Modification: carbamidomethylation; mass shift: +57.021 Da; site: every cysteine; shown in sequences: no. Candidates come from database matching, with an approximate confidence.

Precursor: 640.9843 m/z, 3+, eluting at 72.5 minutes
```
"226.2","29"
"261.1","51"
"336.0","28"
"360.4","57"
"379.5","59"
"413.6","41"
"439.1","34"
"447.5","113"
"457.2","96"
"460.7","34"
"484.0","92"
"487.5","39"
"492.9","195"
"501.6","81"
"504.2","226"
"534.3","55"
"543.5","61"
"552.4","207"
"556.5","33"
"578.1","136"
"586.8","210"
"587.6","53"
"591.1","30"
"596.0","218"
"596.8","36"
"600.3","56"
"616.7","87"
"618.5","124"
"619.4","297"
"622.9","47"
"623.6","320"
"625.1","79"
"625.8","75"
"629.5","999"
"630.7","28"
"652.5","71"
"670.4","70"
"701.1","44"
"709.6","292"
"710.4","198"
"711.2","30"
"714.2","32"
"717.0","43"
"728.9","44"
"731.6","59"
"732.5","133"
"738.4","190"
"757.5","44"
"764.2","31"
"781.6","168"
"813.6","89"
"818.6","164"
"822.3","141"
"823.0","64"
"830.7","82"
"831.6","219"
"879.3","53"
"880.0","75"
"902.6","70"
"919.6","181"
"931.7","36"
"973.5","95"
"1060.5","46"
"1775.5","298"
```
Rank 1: NRAEAGASSSATSINGSVNK (prob. 99%)
Modified residues: none
Calculated monoisotopic mass: 1919.9297 Da
Precursor mass error: +0.7 ppm
Bonds covered: 11 of 19
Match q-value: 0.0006
Species: Nephila pilipes
Peak identities:
- 709.6: b15++
- 504.2: y5
- 596.0: b13++
- 586.8: b13-H2O++
- 552.4: b12++
- 492.9: b11-H2O++
- 919.6: y9
- 781.6: b17++ or y17-H2O++
- 818.6: y8
- 822.3: b18-H2O++
- 618.5: y6
- 447.5: y4
- 457.2: b10-H2O++
- 501.6: b11++
- 670.4: b7
- 902.6: y9-NH3
- 543.5: b12-H2O++
- 379.5: b8++
- 731.6: y7
- 360.4: y3
- 600.3: y6-H2O
- 261.1: y2
- 757.5: b8
- 717.0: y16-H2O++
- 931.7: b10
- 336.0: b7++

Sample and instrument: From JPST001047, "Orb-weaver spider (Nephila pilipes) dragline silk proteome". Sample species: Nephila pilipes. Proteomic characterisation of dragline silk from the orb-weaver spider Nephila pilipes. Three silk samples were each analysed in three repeated injections; there are no experimental groups. The sample: material: dragline silk. Protease for the digest: trypsin. The experiment used LTQ Orbitrap as its mass spectrometer. Fragment masses are of low resolution, good to about 0.5 m/z.